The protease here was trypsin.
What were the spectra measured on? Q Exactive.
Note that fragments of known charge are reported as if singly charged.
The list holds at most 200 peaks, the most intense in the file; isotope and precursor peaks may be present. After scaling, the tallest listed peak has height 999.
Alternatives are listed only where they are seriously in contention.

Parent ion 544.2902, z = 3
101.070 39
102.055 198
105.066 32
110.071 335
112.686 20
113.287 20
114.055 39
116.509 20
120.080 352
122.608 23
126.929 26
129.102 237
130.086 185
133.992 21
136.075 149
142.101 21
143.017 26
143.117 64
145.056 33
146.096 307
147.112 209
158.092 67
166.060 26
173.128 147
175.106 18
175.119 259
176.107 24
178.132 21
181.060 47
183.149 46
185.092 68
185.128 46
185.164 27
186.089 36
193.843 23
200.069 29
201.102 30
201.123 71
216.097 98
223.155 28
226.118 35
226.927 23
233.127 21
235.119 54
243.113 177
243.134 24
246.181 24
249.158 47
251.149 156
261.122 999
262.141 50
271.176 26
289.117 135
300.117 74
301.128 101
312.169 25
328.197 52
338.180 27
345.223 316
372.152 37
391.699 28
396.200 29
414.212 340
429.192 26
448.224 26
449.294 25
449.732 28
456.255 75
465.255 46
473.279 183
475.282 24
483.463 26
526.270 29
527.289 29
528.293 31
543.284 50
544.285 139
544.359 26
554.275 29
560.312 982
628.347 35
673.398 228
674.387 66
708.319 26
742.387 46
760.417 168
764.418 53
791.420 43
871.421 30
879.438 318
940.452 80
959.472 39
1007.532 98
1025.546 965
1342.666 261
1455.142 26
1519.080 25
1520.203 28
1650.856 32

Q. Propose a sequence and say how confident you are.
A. IYHLTNESLSQGLR 0.99

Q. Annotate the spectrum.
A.
m/z 175.119: y_1 +R
m/z 345.223: y_3 +GL
m/z 473.279: y_4 +Q
m/z 560.312: y_5 +S
m/z 673.398: y_6 +L
m/z 760.417: y_7 +S
m/z 414.212: b_3 +IYH
m/z 527.289: b_4 +L
m/z 628.347: b_5 +T
m/z 742.387: b_6 +N
m/z 871.421: b_7 +E
m/z 158.092: y_1-NH3
m/z 271.176: y_2-NH3
m/z 328.197: y_3-NH3
m/z 456.255: y_4-NH3
m/z 396.200: b_3-H2O
m/z 940.452: b_8-H2O
m/z 249.158: a_2
m/z 544.285: precursor^3+
m/z 101.070: imm(Q)
m/z 102.055: imm(E)
m/z 110.071: imm(H)
m/z 136.075: imm(Y)

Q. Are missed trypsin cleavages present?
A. No missed sites.

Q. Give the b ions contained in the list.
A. b3, b4, b5, b6 and b7.

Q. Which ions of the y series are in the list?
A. y1, y3, y4, y5, y6 and y7.

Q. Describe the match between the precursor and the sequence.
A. The theoretical value, m/z 544.2898, yields a relative error of +0.8 ppm.